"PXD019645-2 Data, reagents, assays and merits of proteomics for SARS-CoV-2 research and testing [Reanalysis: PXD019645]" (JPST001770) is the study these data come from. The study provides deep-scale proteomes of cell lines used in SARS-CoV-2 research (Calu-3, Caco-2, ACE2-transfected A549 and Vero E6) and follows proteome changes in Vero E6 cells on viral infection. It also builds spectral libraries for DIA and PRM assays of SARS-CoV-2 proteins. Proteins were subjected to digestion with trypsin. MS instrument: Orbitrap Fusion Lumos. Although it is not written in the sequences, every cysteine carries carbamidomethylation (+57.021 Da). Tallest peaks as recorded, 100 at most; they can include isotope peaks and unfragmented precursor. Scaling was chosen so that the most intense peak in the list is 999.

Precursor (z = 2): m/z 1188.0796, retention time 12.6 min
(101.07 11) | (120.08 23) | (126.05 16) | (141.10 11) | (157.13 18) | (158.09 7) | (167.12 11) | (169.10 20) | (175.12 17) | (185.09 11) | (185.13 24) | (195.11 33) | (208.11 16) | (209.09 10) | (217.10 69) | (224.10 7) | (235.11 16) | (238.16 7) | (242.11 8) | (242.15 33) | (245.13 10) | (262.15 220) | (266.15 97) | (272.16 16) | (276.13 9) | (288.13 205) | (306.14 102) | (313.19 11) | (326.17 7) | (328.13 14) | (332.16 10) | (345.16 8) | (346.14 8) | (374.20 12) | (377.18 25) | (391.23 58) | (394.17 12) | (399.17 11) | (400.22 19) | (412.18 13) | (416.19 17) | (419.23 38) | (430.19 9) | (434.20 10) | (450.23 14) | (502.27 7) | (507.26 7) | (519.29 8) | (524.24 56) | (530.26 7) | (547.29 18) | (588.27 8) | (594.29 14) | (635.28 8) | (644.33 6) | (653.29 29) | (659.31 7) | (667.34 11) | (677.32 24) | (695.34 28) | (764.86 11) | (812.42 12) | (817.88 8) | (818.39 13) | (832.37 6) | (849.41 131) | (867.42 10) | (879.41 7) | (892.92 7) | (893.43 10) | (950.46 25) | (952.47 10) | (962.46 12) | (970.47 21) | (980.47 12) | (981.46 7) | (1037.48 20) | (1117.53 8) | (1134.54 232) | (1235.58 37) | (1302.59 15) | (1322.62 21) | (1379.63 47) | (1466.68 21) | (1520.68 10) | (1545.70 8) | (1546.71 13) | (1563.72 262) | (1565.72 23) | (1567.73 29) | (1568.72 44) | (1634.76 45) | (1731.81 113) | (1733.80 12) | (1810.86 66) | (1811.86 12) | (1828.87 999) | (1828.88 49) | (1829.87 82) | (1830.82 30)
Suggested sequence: FSALQPPAPSGSTPSTPVEFDSR [firm, 99%]
Formula: C105H159N27O36 | Precursor error: +0.2 ppm | Explained intensity: 85% | Backbone bonds with an ion: 20 of 22 | Observed mass: 2374.145 Da
Peak labels: 101.07 imm Q; 120.08 imm F; 141.10 internal PA-CO; 157.13 internal AL-CO; 158.09 y1-NH3; 167.12 internal PP-CO; 169.10 internal PA; 175.12 y1; 185.09 internal PS; 185.13 internal AL; 195.11 internal PP; 217.10 b2-H2O; 224.10 internal PSG-H2O; 235.11 b2; 242.11 internal PSG; 242.15 internal LQ; 245.13 y2-NH3; 262.15 y2; 266.15 internal PPA; 272.16 internal SAL; 288.13 b3-H2O; 306.14 b3; 313.19 internal ALQ; 326.17 internal PVE; 377.18 y3; 391.23 a4; 400.22 internal SALQ; 419.23 b4; 430.19 internal PSGST; 450.23 internal PPAPS; 507.26 internal PPAPSG; 519.29 a5; 524.24 y4; 530.26 b5-NH3; 547.29 b5; 588.27 internal PVEFD; 653.29 y5; 812.42 b8; 817.88 y16^2; 832.37 y7-NH3; 849.41 y7; 950.46 y8; 1037.48 y9; 1134.54 y10; 1235.58 y11; 1322.62 y12; 1379.63 y13; 1466.68 y14; 1546.71 y15-NH3; 1563.72 y15; 1634.76 y16; 1731.81 y17; 1810.86 y18-H2O; 1811.86 y18-H2O M+1; 1828.87 y18; 1829.87 y18 M+1